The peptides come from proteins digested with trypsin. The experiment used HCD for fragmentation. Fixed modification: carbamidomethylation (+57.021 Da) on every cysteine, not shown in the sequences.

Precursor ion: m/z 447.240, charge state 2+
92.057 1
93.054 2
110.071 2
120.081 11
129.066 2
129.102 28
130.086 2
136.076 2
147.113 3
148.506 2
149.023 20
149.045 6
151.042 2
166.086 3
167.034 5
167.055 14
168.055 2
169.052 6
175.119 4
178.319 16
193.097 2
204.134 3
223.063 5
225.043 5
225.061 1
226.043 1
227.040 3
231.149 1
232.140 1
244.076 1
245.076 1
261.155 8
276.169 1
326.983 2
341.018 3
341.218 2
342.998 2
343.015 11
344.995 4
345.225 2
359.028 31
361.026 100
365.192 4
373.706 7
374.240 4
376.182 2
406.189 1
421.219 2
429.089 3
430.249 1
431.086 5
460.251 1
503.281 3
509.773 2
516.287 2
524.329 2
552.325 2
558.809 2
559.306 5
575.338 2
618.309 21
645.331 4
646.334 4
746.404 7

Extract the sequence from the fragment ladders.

The neutral mass of the precursor (m/z 447.240, 2+) is 892.465 Da.

y series, read from the C-terminus, starting from water plus a proton (19.018):
y1 147.113: +128.095 = K
y2 204.134: +57.021 = G
y3 261.155: +57.021 = G
y4 374.240: +113.085 = L/I
y5 503.281: +129.041 = E
y6 618.309: +115.028 = D
y7 746.404: +128.095 = K
Last y ion to MH+: 147.07 = F

Matched peptide: FKDELGGK. Calculated mass: 892.465 Da. The steps do not tell L from I, so the letters chosen there are not shown by the ladders.

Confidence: firm, 99%
Annotation: 120.08: immonium F, 129.10: y1-H2O, 130.09: y1-NH3, 147.11: y1, 204.13: y2, 261.16: y3, 276.17: b2, 365.19: y7-NH3(2+), 373.71: y7(2+), 374.24: y4, 503.28: y5, 618.31: y6, 746.40: y7